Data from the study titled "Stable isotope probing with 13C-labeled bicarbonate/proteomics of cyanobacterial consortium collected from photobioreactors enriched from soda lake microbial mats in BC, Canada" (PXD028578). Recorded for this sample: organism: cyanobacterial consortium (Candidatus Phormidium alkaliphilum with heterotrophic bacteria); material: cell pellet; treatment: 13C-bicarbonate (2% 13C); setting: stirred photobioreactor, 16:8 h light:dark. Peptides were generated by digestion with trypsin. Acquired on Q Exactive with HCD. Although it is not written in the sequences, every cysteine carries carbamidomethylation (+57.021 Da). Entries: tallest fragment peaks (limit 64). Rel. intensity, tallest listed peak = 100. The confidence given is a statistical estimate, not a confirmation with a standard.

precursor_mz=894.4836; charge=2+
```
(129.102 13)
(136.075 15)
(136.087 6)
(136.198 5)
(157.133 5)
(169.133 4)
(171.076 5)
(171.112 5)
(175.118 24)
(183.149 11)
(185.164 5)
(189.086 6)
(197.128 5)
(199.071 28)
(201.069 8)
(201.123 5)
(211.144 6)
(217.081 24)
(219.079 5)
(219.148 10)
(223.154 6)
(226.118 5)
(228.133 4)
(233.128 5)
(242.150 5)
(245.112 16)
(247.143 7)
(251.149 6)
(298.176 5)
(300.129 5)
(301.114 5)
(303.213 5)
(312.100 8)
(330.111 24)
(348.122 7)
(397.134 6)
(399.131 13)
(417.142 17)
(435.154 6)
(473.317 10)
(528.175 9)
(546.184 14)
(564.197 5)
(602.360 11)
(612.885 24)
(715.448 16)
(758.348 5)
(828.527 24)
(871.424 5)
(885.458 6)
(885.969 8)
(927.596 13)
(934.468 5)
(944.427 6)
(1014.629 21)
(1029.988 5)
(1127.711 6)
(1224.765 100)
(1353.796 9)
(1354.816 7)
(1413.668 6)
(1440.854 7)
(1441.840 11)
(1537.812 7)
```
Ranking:
1. ESMSEPLSVIIEAVKR (confidence 99%)
Mods: none
Monoisotopic mass: 1786.9499 Da
Share of listed intensity explained: 65%
Bond coverage: 13 of 15
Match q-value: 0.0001
Neutral mass: 1786.953 Da
Order not fixed by the main ion series: E1-S2, A13-V14
Labelled peaks: y11 1224.765, b2-H2O 199.071, y1 175.118, y7 828.527, b2 217.081, b3-H2O 330.111, y11 2+ 612.885, y9 1014.629, b4-H2O 417.142, y6 715.448, b5-H2O 546.184, y8 927.596, internal PL-CO 183.149, y5 602.360, y4 473.317, y12 1353.796, internal SM-H2O 201.069, p-NH3 2+ 885.969, b3 348.122, y10 1127.711, a2 189.086, b4 435.154, internal PL 211.144, internal SM 219.079, internal PLS 298.176, internal AV 171.112, internal LS 201.123, b5 564.197, y2 303.213